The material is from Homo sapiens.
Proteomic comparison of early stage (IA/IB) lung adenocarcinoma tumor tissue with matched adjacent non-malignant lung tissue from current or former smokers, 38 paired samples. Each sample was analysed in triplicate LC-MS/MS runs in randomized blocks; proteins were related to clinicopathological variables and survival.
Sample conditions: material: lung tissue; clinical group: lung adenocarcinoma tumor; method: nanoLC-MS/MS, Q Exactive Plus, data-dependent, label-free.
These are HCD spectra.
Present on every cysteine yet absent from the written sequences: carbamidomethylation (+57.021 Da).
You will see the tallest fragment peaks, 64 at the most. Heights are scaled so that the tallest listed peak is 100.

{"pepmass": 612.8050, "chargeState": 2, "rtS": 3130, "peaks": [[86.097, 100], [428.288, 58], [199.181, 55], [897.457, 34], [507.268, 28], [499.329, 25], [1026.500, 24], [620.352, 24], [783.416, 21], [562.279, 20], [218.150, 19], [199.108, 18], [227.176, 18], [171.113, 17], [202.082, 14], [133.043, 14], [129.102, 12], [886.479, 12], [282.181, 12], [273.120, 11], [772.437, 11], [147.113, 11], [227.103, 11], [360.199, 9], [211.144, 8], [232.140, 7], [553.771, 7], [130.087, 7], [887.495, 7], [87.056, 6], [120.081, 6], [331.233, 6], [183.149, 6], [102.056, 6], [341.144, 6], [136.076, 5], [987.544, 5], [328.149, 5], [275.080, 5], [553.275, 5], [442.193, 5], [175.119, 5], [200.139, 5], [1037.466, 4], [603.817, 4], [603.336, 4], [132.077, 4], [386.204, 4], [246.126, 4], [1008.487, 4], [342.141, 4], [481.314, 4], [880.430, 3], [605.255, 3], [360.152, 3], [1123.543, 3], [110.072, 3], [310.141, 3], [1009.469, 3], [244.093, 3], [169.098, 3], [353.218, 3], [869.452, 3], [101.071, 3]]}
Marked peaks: y1 +R 175.119; y2 +G 232.140; y3 +Q 360.199; y4 +F 507.268; y5 +L 620.352; y6 +Y 783.416; y7 +N 897.457; y8 +E 1026.500; y9 +P 1123.543; y9(2+) 562.279; b2 +TP 199.108; b3 +E 328.149; b4 +N 442.193; b5 +Y 605.255; y7-NH3 880.430; y8-H2O 1008.487; y8-NH3 1009.469; y9-H2O(2+) 553.275; y9-NH3(2+) 553.771; b3-H2O 310.141; a2 171.113; int. PE 227.103; int. EN 244.093; int. PEN 341.144; immonium L/I 86.097; immonium N 87.056; immonium Q 101.071; immonium E 102.056; immonium F 120.081; immonium Y 136.076
Putative peptide: TPENYLFQGR, secure, 99%
Modified residues: none
Share of listed intensity explained: 52%
Bonds covered: 9 of 9
Protein: HLA class II histocompatibility antigen, DP beta 1 chain (HLA-DPB1, P04440)
Location: 32-41
Protein's organism: Homo sapiens
Precursor neutral mass: 1223.595 Da